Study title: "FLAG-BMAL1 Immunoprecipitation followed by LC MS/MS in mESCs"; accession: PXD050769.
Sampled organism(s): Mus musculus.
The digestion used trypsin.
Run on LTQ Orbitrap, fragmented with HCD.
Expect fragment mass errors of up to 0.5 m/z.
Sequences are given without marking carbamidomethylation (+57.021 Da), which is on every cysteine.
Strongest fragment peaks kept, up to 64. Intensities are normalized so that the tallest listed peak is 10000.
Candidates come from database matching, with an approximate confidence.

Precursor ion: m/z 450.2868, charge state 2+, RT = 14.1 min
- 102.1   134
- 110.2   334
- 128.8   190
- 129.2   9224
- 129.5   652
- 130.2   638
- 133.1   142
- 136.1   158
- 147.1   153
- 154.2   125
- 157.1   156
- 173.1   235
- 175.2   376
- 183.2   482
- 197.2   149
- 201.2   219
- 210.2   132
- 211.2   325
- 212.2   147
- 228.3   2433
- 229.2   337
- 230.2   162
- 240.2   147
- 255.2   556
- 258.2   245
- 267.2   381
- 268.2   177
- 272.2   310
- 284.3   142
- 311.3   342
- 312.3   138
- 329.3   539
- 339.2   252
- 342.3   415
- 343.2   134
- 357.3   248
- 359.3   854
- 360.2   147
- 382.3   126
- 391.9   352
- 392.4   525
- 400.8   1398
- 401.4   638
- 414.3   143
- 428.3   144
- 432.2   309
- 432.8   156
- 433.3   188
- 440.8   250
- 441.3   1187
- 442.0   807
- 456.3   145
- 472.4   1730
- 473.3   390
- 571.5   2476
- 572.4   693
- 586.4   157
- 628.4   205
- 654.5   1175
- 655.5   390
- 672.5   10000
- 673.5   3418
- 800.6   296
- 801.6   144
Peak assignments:
175.2 y1 +R
272.2 y2 +P
359.3 y3 +S
472.4 y4 +I
571.5 y5 +V
672.5 y6 +T
800.6 y7 +K
400.8 y7^2
228.3 b2 +VK
329.3 b3 +T
628.4 b6 +VIS
255.2 y2-NH3
342.3 y3-NH3
654.5 y6-H2O
211.2 b2-NH3
311.3 b3-H2O
441.3 parent-H2O^2
360.2 y3+i
473.3 y4+i
572.4 y5+i
673.5 y6+i
801.6 y7+i
Assignment: VKTVISPR
Chance of being right: 99%
Other candidates: none found
PTMs: none
Calculated monoisotopic mass: 898.5600 Da
Explained intensity: 60%
Backbone bonds with an ion: 7 of 7
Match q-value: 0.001
Protein match: Serine/arginine repetitive matrix protein 2 (Srrm2, Q8BTI8)
Protein positions: 893-900
Protein's organism: Mus musculus
Precursor neutral mass: 898.559 Da